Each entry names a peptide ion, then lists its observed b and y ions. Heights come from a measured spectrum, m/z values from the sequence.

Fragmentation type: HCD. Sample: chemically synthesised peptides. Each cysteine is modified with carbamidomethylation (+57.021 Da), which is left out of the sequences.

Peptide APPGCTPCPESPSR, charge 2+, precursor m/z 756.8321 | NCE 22
mz[169.0972] = 38 [b2]
mz[175.1190] = 2 [y1]
mz[266.1499] = 3 [b3]
mz[323.1714] = 3 [b4]
mz[359.2037] = 6 [y3]
mz[446.2358] = 9 [y4]
mz[483.2020] = 8 [b5]
mz[584.2497] = 17 [b6]
mz[672.3311] = 9 [y6]
mz[672.7872] = 79 [y12 2+]
mz[721.3136] = 100 [y13 2+]
mz[832.3618] = 1 [y7]
mz[841.3331] = 5 [b8]
mz[929.4146] = 29 [y8]
mz[1030.4623] = 10 [y9]
mz[1067.4285] = 7 [b10]
mz[1154.4604] = 4 [b11]
mz[1190.4929] = 4 [y10]
mz[1247.5143] = 5 [y11]
mz[1344.5671] = 69 [y12]

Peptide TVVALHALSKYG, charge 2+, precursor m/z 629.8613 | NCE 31
mz[201.1234] = 100 [b2]
mz[239.1026] = 45 [y2]
mz[300.1918] = 31 [b3]
mz[367.1976] = 10 [y3]
mz[371.2289] = 44 [b4]
mz[388.2085] = 9 [y7 2+]
mz[444.7505] = 6 [y8 2+]
mz[454.2296] = 13 [y4]
mz[480.2691] = 14 [y9 2+]
mz[484.3130] = 4 [b5]
mz[510.8137] = 6 [b10 2+]
mz[529.8033] = 49 [y10 2+]
mz[567.3137] = 9 [y5]
mz[579.3375] = 6 [y11 2+]
mz[592.3453] = 21 [b11 2+]
mz[621.3719] = 16 [b6]
mz[638.3508] = 20 [y6]
mz[692.4090] = 24 [b7]
mz[775.4097] = 34 [y7]
mz[805.4930] = 20 [b8]
mz[888.4938] = 13 [y8]
mz[892.5251] = 15 [b9]
mz[959.5309] = 23 [y9]
mz[1020.6201] = 13 [b10]
mz[1058.5994] = 29 [y10]

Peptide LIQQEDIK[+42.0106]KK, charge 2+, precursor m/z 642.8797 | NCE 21
mz[147.1128] = 9 [y1]
mz[227.1754] = 17 [b2]
mz[275.2078] = 9 [y2]
mz[355.2340] = 15 [b3]
mz[445.3133] = 7 [y3]
mz[483.2926] = 3 [b4]
mz[529.7957] = 100 [y8 2+]
mz[558.3973] = 14 [y4]
mz[586.3377] = 23 [y9 2+]
mz[612.3351] = 7 [b5]
mz[673.4243] = 13 [y5]
mz[727.3621] = 10 [b6]
mz[802.4669] = 13 [y6]
mz[840.4462] = 2 [b7]
mz[930.5255] = 24 [y7]
mz[1010.5517] = 8 [b8]
mz[1058.5841] = 28 [y8]
mz[1138.6466] = 3 [b9]

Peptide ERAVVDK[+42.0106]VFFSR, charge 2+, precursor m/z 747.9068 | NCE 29
mz[175.1190] = 17 [y1]
mz[262.1510] = 2 [y2]
mz[286.1510] = 11 [b2]
mz[409.2194] = 3 [y3]
mz[456.2565] = 2 [b4]
mz[470.2665] = 2 [b8 2+]
mz[555.3250] = 3 [b5]
mz[556.2878] = 9 [y4]
mz[655.3562] = 6 [y5]
mz[670.3519] = 79 [b6]
mz[683.3855] = 100 [y11 2+]
mz[825.4617] = 86 [y6]
mz[840.4574] = 6 [b7]
mz[939.5258] = 12 [b8]
mz[940.4887] = 25 [y7]
mz[1039.5571] = 20 [y8]
mz[1086.5942] = 14 [b9]
mz[1138.6255] = 8 [y9]
mz[1209.6626] = 30 [y10]
mz[1233.6626] = 6 [b10]
mz[1320.6947] = 10 [b11]